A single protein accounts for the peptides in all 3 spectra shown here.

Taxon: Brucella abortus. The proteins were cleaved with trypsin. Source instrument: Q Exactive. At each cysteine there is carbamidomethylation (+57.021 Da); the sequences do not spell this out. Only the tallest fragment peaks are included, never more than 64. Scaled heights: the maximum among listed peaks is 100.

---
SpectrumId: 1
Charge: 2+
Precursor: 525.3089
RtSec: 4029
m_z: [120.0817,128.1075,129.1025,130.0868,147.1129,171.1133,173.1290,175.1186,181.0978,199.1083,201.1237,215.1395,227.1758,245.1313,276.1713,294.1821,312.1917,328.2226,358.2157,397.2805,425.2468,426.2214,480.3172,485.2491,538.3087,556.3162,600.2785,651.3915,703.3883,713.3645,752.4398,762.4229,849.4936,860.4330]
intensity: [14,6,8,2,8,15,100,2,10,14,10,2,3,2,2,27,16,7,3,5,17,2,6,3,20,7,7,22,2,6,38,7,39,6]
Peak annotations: 120.0817 is Imm-F, 129.1025 is y1-H2O, 130.0868 is y1-NH3, 147.1129 is y1, 171.1133 is internal PT-CO, 173.1290 is a2, 181.0978 is internal PT-H2O, 199.1083 is internal PT, 201.1237 is b2, 215.1395 is internal TL, 227.1758 is internal LL, 245.1313 is internal LM, 276.1713 is y2-H2O, 294.1821 is y2, 312.1917 is internal IPT, 328.2226 is internal TLL, 358.2157 is internal LLM, 425.2468 is y7^2, 538.3087 is y4, 556.3162 is internal PTLLM, 651.3915 is y5, 703.3883 is internal PTLLMF, 752.4398 is y6, 849.4936 is y7
Interpretation: SIPTLLMFK [very strong]
Likely also present: STFLDYFR (2+, m/z 524.76): 175.1186 is y1, 485.2491 is y3, 600.2785 is y4, 713.3645 is y5, 860.4330 is y6

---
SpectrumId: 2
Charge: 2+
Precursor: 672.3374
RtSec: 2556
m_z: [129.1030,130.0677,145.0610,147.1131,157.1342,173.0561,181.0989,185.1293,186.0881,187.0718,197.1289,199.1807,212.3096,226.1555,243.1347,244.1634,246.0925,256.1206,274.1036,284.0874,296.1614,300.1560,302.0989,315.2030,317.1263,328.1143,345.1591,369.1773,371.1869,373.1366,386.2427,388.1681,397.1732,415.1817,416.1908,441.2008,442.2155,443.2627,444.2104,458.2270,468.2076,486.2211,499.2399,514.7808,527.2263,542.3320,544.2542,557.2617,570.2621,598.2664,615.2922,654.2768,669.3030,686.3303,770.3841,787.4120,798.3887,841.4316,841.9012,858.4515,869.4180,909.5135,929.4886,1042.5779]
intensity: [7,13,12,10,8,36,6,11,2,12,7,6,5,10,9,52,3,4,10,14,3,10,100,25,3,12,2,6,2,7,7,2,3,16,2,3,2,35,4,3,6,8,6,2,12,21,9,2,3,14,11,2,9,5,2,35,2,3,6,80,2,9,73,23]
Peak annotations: 129.1030 is y1-H2O, 145.0610 is a2, 147.1131 is y1, 157.1342 is internal LA-CO, 173.0561 is b2, 185.1293 is internal LA, 186.0881 is internal AN, 187.0718 is internal GE, 226.1555 is y2-H2O, 243.1347 is internal EL, 244.1634 is y2, 246.0925 is internal NM, 274.1036 is a3, 284.0874 is b3-H2O, 300.1560 is internal GEL, 302.0989 is b3, 315.2030 is y3, 317.1263 is internal ANM, 345.1591 is internal NMV, 386.2427 is y4, 388.1681 is internal AANM, 397.1732 is b4-H2O, 415.1817 is b4, 443.2627 is y5, 458.2270 is a5, 468.2076 is b5-H2O, 486.2211 is b5, 542.3320 is y6, 557.2617 is b6, 654.2768 is b7-NH3, 770.3841 is y8-NH3, 787.4120 is y8, 841.4316 is y9-NH3, 858.4515 is y9, 929.4886 is y10, 1042.5779 is y11
Interpretation: DGELAANMVGAAPK [very strong]

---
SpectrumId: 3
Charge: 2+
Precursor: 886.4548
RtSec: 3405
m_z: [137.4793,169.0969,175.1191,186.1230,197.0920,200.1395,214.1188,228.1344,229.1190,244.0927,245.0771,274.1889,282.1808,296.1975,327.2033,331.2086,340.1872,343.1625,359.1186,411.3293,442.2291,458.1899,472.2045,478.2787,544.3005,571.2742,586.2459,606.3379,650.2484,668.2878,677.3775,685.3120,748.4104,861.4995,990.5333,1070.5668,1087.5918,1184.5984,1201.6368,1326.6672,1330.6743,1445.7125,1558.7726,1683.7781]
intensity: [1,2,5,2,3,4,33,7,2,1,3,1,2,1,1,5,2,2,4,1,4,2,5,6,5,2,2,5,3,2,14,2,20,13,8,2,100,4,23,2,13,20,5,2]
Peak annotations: 175.1191 is y1, 186.1230 is a2, 197.0920 is b2-NH3, 200.1395 is internal NI-CO, 214.1188 is b2, 228.1344 is internal NI, 229.1190 is internal ID, 244.0927 is internal EN, 245.0771 is internal DE, 274.1889 is y2, 327.2033 is b3, 331.2086 is y3, 340.1872 is internal PEL, 343.1625 is internal NID, 359.1186 is internal DEN, 442.2291 is b4, 472.2045 is internal NIDE, 478.2787 is y4, 544.3005 is y10^2, 571.2742 is b5, 606.3379 is y5, 668.2878 is b6-NH3, 677.3775 is y6, 685.3120 is b6, 748.4104 is y7, 861.4995 is y8, 990.5333 is y9, 1070.5668 is y10-NH3, 1087.5918 is y10, 1184.5984 is y11-NH3, 1201.6368 is y11, 1330.6743 is y12, 1445.7125 is y13, 1558.7726 is y14
Interpretation: VNIDENPELAAQFGVR [very strong]

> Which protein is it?
Thioredoxin (trx-1, Q57AF5).

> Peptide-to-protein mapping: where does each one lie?
VNIDENPELAAQFGVR (57-72), SIPTLLMFK (73-81), DGELAANMVGAAPK (82-95).

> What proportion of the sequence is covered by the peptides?
Coverage: 39 of 107 residues, 36%.